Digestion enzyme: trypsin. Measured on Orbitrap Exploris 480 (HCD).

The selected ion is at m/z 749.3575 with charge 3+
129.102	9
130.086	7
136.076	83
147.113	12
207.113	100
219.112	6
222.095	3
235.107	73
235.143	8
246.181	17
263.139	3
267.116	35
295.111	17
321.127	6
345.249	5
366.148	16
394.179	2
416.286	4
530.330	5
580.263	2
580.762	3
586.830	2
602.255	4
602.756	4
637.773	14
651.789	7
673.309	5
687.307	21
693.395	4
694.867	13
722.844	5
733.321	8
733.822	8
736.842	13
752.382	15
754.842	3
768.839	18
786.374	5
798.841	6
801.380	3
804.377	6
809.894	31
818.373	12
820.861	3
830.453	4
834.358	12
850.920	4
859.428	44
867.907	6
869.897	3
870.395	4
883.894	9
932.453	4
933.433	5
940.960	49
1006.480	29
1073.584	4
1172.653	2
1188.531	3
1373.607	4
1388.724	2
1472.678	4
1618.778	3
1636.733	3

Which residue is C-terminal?
K = lysine.

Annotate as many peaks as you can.
| m/z | ion |
|---|---|
| 129.102 | y(1)-H2O |
| 130.086 | y(1)-NH3 |
| 136.076 | imm(Y) |
| 147.113 | y(1) |
| 207.113 | a(2) |
| 235.107 | b(2) |
| 235.143 | internal YV-CO |
| 246.181 | y(2) |
| 263.139 | internal YV |
| 267.116 | internal YM-CO |
| 295.111 | internal YM |
| 345.249 | y(3) |
| 366.148 | b(3) |
| 394.179 | internal MYV |
| 416.286 | y(4) |
| 530.330 | y(5) |
| 586.830 | y(10)++ |
| 693.395 | y(6) |
| 694.867 | y(12)++ |
| 752.382 | y(13)++ |
| 801.380 | y(14)-NH3++ |
| 809.894 | y(14)++ |
| 830.453 | y(7) |
| 850.920 | y(15)-NH3++ |
| 859.428 | y(15)++ |
| 932.453 | y(16)-NH3++ |
| 940.960 | y(16)++ |
| 1006.480 | y(17)++ |
| 1073.584 | y(9) |
| 1172.653 | y(10) |
| 1388.724 | y(12) |
| 1618.778 | y(14) |

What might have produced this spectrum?
AYMYVDDSEVSRHYNAVVK
Estimated confidence: 99%
Competing matches: n/a

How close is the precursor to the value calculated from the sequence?
The calculated m/z comes out at 749.3564, for an error of +1.5 ppm.

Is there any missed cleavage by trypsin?
The sequence shows 1: after R12.

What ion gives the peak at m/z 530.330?
The peak at m/z 530.330 is y(5): the last 5 residues (NAVVK), charge 1+.